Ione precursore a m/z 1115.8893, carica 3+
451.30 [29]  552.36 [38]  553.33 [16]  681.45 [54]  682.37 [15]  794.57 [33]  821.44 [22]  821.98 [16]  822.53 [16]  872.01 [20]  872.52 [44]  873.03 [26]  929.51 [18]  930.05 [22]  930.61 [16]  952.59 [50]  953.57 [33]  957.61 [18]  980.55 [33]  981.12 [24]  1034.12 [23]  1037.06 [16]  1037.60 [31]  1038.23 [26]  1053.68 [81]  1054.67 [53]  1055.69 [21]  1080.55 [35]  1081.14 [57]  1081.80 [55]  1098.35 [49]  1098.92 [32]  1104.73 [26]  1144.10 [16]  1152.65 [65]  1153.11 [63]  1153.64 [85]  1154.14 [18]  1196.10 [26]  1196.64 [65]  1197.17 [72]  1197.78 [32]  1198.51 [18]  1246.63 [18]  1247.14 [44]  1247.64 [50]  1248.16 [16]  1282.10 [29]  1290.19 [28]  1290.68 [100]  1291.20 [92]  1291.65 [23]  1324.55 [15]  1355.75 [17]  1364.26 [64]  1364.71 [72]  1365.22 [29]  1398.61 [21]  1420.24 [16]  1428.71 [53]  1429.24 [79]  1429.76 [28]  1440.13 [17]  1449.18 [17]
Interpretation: SC[Carbamidomethyl]SGVEFSTSGSSNTDTGK[TMTpro]VTGTLETK[TMTpro]
How sure: very strong, 99%
PTMs: carbamidomethylation on C2, a TMTpro tag on K19 and a TMTpro tag on K27; Chemical formula: C126[13C]14H231N33[15N]4O54S; Theoretical neutral mass: 3344.6539 Da; Intensity explained: 36%; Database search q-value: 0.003; From protein: Non-selective voltage-gated ion channel VDAC2 (VDAC2, P45880); Protein positions: 46-72; Order not shown by the fragments: S1-V5, E6-F7, G11-S12, D16-T17, G18-V20, G22-T23
Assignments:
451.30 [29] [y1]  552.36 [38] [y2]  553.33 [16] [y2 M+1]  681.45 [54] [y3]  682.37 [15] [y3 M+1]  794.57 [33] [y4]  821.44 [22] [y10(2+)]  821.98 [16] [none]  822.53 [16] [none]  872.01 [20] [none]  872.52 [44] [none]  873.03 [26] [none]  929.51 [18] [y12(2+)]  930.05 [22] [none]  930.61 [16] [none]  952.59 [50] [y6]  953.57 [33] [y6 M+1]  957.61 [18] [none]  980.55 [33] [y13(2+)]  981.12 [24] [none]  1034.12 [23] [none]  1037.06 [16] [y14(2+)]  1037.60 [31] [none]  1038.23 [26] [none]  1053.68 [81] [y7]  1054.67 [53] [y7 M+1]  1055.69 [21] [none]  1080.55 [35] [y15(2+)]  1081.14 [57] [none]  1081.80 [55] [none]  1098.35 [49] [none]  1098.92 [32] [none]  1104.73 [26] [none]  1144.10 [16] [none]  1152.65 [65] [none]  1153.11 [63] [y17(2+)]  1153.64 [85] [none]  1154.14 [18] [none]  1196.10 [26] [none]  1196.64 [65] [y18(2+)]  1197.17 [72] [none]  1197.78 [32] [none]  1198.51 [18] [none]  1246.63 [18] [none]  1247.14 [44] [y19(2+)]  1247.64 [50] [none]  1248.16 [16] [none]  1282.10 [29] [none]  1290.19 [28] [none]  1290.68 [100] [y20(2+)]  1291.20 [92] [none]  1291.65 [23] [none]  1324.55 [15] [none]  1355.75 [17] [none]  1364.26 [64] [none]  1364.71 [72] [none]  1365.22 [29] [none]  1398.61 [21] [none]  1420.24 [16] [none]  1428.71 [53] [y22(2+)]  1429.24 [79] [none]  1429.76 [28] [none]  1440.13 [17] [none]  1449.18 [17] [none]

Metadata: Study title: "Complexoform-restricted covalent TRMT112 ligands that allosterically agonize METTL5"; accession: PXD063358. Species: Homo sapiens. Sample conditions: strain: Ramos; material: cells; extract: streptavidin enrichment of probe-labelled proteins (protein-directed ABPP); method: TMT multiplex, MS3, Orbitrap; multiplexed conditions: DMSO or competitors FWG-1A, FWG-1B, FWG-2A, FWG-2B (50 µM, 3 h) followed by alkyne probes FWG-3A, FWG-3B, FWG-4A, FWG-4B (10 µM, 1 h); fraction: 06. The digesting enzyme was trypsin. MS2 fragmentation method: CID. MS2 resolution: low (0.5 m/z tolerance).